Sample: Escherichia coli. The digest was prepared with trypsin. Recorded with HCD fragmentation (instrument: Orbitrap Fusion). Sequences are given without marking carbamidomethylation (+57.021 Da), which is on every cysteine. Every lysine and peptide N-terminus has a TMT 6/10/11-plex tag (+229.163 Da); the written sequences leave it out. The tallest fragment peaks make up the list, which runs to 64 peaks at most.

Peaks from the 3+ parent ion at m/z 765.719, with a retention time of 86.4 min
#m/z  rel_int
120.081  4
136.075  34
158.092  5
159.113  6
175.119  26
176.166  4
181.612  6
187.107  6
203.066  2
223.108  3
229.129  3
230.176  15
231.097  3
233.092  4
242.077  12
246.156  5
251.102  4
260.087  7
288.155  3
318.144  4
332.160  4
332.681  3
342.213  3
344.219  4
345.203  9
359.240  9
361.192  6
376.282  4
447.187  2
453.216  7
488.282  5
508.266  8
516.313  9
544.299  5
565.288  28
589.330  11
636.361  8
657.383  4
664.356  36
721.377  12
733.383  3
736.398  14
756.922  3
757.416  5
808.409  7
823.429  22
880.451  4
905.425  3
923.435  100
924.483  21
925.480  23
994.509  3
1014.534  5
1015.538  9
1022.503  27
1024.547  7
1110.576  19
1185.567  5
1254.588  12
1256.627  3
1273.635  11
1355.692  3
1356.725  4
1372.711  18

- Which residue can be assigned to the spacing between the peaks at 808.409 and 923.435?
  Here the gap is 115.026, a match for aspartate (D) with its residue mass of 115.027.

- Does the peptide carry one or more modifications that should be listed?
  Negative.

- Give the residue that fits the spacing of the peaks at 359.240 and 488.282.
  Spacing 129.042 -> glutamate (E), residue mass 129.043.

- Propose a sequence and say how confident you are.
  DYGVGSDVYSVTSFTELAR
How sure: very high

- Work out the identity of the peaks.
  b7 923.435, b4 664.356, imm Y 136.075, b3 565.288, b8 1022.503, y1 175.119, y8 M+1 925.480, y7 823.429, y8 924.483, y10 1110.576, y12 1372.711, y6 736.398, b10-H2O 1254.588, GSD-H2O internal 242.077, b5 721.377, y11 1273.635, y5 589.330, y3 359.240, b1 345.203, a4 636.361, b2 508.266, b6 808.409, GSD internal 260.087, SV internal 187.107, SV-CO internal 159.113, y4 488.282, b9 1185.567, y2 246.156, y1-NH3 158.092, YS-H2O internal 233.092, imm F 120.081, YS internal 251.102, b7-H2O 905.425, y3-NH3 342.213, y2-NH3 229.129, y12-NH3 1355.692, y11-NH3 1256.627, TE internal 231.097, YS-CO internal 223.108, SVT internal 288.155, a8 994.509, SD internal 203.066

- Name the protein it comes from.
  Pyruvate dehydrogenase E1 component (aceE, P0AFG9), residues 749 to 767.

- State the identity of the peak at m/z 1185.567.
  m/z: 1185.567 | Ion: b9 | Description: the first 9 residues (DYGVGSDVY), charge 1+

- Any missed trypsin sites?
  Zero.